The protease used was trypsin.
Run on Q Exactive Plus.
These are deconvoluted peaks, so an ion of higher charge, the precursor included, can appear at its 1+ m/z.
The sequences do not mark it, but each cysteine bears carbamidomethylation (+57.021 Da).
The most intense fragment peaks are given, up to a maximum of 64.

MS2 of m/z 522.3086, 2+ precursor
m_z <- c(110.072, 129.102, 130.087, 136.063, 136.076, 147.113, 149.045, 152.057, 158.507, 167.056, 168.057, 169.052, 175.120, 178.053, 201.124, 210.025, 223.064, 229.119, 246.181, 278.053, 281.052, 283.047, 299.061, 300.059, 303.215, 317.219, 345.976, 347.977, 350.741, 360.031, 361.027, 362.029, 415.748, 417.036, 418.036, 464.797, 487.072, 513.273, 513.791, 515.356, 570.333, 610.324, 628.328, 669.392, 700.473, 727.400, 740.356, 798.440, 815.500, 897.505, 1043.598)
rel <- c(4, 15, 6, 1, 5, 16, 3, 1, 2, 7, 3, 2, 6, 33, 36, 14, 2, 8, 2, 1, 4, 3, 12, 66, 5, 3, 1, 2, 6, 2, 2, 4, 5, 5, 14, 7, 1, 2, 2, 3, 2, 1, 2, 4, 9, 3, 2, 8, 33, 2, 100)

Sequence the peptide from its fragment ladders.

Taking the precursor at m/z 522.3086 with its charge of 2+, we get a neutral mass of 1042.603 Da.

y ions read from the C-terminal end; the starting point is water plus a proton (19.018):
y1 147.113: +128.095 = K
y2 246.181: +99.068 = V
y3 317.219: +71.038 = A
y5 515.356: +198.137 = perhaps V + V
y7 700.473: +185.117 = maybe G + K; order not shown
y8 815.500: +115.027 = D
Delta (MH+ - last y): 228.11 = maybe D + L/I, or E + V, or M + P; order not shown

b ladder from the N-terminus, baseline proton = 1.007:
b2 229.119: +228.112 = maybe D + L/I, or E + V, or M + P; order not shown
b(n) 628.328: +399.209 = a gap, not read here
b(n) 727.400: +99.072 = V
b(n) 798.440: +71.040 = A
b(n) 897.505: +99.065 = V
From the end of the b ladder to the whole peptide (MH+, less water): 128.09 = K

Between the cleavages of b 628.328 and y 515.356, by the precursor mass: 99.07 = V

So far the sequence reads {228.112}D{185.117}VVAVK, with masses in place of the unread parts.

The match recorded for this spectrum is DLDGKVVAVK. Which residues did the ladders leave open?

DL accounts for the 228.112 gap (calc. 228.111).
GK accounts for the 185.117 gap (calc. 185.116).
The whole peptide comes to 1042.602 Da, against 1042.603 measured.

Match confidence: confident, 99%
Marked peaks:
147.113,y1+
246.181,y2+
317.219,y3+
515.356,y5+
700.473,y7+
350.741,y7++
815.500,y8+
464.797,y9++
229.119,b2+
628.328,b6+
727.400,b7+
798.440,b8+
897.505,b9+
129.102,y1-H2O+
130.087,y1-NH3+
610.324,b6-H2O+
201.124,a2+
513.791,precursor-NH3++